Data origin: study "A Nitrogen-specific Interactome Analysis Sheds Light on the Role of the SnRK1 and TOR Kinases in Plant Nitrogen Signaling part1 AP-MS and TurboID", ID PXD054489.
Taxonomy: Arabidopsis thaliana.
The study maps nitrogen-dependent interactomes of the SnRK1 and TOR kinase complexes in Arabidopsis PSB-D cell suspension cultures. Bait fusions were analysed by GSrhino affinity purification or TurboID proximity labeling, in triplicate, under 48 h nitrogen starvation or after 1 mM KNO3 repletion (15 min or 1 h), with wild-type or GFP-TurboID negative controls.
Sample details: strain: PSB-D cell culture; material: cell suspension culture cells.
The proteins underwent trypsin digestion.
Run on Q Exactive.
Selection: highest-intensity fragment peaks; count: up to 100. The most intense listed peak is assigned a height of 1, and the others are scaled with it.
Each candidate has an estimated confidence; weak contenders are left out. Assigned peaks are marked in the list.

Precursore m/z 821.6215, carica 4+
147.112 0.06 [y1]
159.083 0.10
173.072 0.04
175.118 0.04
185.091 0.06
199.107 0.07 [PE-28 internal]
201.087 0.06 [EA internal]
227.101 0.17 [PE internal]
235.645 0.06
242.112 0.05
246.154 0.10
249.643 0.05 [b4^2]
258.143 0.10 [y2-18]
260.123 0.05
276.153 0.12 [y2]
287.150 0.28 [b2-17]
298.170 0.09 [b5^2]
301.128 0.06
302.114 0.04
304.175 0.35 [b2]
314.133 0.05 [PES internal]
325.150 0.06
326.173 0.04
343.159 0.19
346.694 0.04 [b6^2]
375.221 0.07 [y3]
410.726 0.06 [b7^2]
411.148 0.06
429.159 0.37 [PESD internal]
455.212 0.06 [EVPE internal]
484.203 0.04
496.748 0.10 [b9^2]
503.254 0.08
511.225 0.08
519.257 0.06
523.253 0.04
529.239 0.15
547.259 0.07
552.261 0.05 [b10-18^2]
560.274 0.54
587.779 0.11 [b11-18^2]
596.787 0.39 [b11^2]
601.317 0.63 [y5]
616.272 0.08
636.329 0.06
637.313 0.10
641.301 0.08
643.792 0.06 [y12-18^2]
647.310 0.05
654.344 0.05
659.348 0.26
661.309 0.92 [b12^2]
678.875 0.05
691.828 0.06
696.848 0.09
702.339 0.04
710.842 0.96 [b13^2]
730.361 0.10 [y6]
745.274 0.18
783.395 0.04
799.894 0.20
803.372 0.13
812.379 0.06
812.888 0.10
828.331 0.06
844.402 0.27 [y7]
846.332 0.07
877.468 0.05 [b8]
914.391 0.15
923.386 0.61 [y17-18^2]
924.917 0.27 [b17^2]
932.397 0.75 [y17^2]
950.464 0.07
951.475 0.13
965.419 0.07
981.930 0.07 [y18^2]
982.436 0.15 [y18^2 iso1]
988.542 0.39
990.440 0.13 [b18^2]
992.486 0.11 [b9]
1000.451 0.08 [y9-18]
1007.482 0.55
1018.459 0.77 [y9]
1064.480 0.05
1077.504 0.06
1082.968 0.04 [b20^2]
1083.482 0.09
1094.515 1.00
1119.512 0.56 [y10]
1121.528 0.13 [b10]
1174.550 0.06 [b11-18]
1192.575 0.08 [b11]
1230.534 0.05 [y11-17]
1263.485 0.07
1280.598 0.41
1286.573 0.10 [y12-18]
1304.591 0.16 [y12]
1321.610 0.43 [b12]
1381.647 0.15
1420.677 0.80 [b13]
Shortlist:
  FRPPPPQGDEAEVPESDMGQTSSNEPEVEK (99%)
Modified residues: none
Elemental formula: C138H211N37O54S
Precursor mass error: -1.6 ppm
Explained intensity: 61%
Cleavages seen: 21 of 29
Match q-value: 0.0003
Protein's organism: Arabidopsis thaliana
Measured neutral mass: 3282.457 Da